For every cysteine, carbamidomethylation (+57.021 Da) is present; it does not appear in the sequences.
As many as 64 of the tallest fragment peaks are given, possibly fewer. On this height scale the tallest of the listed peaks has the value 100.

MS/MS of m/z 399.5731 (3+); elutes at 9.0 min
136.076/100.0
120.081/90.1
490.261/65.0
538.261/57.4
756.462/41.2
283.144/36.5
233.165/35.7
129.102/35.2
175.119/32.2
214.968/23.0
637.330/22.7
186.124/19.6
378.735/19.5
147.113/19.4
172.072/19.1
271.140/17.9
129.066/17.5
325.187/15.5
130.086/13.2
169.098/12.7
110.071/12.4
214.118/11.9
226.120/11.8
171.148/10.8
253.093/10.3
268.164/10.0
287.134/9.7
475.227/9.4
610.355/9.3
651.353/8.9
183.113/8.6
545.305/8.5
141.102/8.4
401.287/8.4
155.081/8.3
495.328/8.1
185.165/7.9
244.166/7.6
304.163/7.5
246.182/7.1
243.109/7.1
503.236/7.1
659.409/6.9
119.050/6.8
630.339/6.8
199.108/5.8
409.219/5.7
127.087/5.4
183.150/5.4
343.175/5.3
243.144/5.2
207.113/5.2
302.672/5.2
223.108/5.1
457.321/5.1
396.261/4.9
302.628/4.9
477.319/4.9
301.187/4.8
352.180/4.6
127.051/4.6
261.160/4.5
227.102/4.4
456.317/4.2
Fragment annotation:
ion	m/z
y(1)	147.113
y(6)	659.409
y(7)	756.462
y(7)^2+	378.735
b(2)	129.066
b(3)	243.109
y(1)-18	129.102
y(1)-17	130.086
Putative IDs:
#1 AGNVVPGIKVDK	probable
Modified residues: none | Molecular formula: C53H93N15O16 | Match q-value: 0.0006 | Order not fixed by the main ion series: A1-G2, G7-D11

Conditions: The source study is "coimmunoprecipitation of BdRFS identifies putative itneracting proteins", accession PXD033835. Species sampled: Brachypodium distachyon. Conditions of this sample: material: leaf; health: healthy; extract: co-immunoprecipitation eluate, in-gel trypsin digest. Proteolysis was carried out with trypsin. The spectra come from Q Exactive HF, and fragmentation was by HCD.